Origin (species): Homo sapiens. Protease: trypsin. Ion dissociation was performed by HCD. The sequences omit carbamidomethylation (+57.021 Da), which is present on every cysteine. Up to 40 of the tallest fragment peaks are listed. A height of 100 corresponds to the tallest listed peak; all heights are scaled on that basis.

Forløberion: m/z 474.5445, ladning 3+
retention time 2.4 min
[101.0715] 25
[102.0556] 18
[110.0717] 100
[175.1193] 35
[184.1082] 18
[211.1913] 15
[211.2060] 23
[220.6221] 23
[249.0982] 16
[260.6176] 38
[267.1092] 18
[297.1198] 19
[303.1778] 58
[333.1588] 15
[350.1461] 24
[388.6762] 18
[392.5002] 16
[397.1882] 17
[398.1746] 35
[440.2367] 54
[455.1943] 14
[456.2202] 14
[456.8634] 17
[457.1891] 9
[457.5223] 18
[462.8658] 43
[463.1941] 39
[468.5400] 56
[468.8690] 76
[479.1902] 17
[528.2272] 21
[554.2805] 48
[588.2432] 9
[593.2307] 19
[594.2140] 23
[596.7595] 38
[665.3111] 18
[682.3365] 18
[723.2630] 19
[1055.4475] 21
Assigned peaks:
175.12 → y1 +R
303.18 → y2 +Q
440.24 → y3 +H
220.62 → y3²⁺
554.28 → y4 +N
682.34 → y5 +Q
1055.45 → y8 +EDE
528.23 → y8²⁺
596.76 → y9²⁺ +H
398.17 → y9³⁺
665.31 → y5-NH3
333.16 → y5-NH3²⁺
397.19 → y6-H2O²⁺
455.19 → y7-NH3²⁺
588.24 → y9-NH3²⁺
350.15 → b3-NH3
479.19 → b4-NH3
593.23 → b5-H2O
594.21 → b5-NH3
297.12 → b5-H2O²⁺
723.26 → b6-NH3
101.07 → a1
468.54 → parent-H2O³⁺
468.87 → parent-NH3³⁺
249.10 → internal HE-H2O
267.11 → internal HE
102.06 → E immonium
110.07 → H immonium
Proposed sequence: QTHEDEQNHQR
Match confidence: 99%
Chemical formula: C55H84N22O23
Theoretical neutral mass: 1420.6080 Da
Bonds covered: 7 of 10
From protein: Repetin (RPTN, Q6XPR3)
Residues: 774-784
Measured neutral mass: 1420.612 Da
Order taken from the database: Q1-T2, E4-E6